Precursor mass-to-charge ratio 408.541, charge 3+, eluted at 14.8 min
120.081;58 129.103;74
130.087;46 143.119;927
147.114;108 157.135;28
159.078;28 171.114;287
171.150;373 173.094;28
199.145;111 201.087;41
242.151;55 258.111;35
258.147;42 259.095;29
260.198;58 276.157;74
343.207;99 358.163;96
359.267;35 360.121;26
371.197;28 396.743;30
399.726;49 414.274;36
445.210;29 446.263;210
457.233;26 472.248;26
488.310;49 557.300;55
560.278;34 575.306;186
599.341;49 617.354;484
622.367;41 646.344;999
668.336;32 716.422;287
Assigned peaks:
147.11 → y1+
260.20 → y2+
414.27 → y4+
622.37 → y6+
396.74 → y8++
129.10 → y1-H2O+
130.09 → y1-NH3+
560.28 → y11-NH3++
Call: SNDDGIHAPGLK, favoured; else DYQGALEAVEK via the M+1 peak, outside chance
Different peptides fit this precursor.
Observed mass: 1222.601 Da

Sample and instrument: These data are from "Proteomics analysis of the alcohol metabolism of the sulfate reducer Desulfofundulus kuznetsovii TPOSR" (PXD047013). The sample is from Desulfofundulus sp. TPOSR. Recorded for this sample: strain: TPOSR (DSM 110707); genome: GCF_011393055.1; material: cells; treatment: methanol (20 mM) as electron donor; time: mid-exponential phase. The digesting enzyme was trypsin. The mass spectrometer used was Orbitrap Exploris 480, with HCD as the fragmentation method.